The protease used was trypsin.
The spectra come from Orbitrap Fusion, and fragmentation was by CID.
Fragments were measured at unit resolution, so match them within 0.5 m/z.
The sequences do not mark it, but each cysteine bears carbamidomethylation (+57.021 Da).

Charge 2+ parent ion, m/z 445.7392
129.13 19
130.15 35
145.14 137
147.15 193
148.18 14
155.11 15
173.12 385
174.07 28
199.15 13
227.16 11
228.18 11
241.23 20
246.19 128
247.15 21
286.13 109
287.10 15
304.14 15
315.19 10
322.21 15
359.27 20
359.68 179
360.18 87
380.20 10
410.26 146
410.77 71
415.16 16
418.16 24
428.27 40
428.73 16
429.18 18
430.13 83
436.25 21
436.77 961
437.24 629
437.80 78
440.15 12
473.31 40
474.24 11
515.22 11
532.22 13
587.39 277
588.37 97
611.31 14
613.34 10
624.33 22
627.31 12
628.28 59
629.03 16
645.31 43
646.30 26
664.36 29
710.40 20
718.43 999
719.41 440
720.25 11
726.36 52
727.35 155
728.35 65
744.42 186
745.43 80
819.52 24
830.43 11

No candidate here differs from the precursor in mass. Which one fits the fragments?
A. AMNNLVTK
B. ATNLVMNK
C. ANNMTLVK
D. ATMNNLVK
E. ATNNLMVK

D = ATMNNLVK.

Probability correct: 0.99
Assignments:
y1-NH3 130.15
a2 145.14
y1 147.15
b2 173.12
y2 246.19
b3-H2O 286.13
y3 359.27
y6^2 359.68
y7^2 410.26
b4 418.16
prec-H2O^2 436.77
y4 473.31
y4 isotope 474.24
y5 587.39
y5 isotope 588.37
b6-NH3 628.28
b6 645.31
y6 718.43
y6 isotope 719.41
b7-H2O 726.36
b7-NH3 727.35
b7-NH3 isotope 728.35
b7 744.42
b7 isotope 745.43
y7 819.52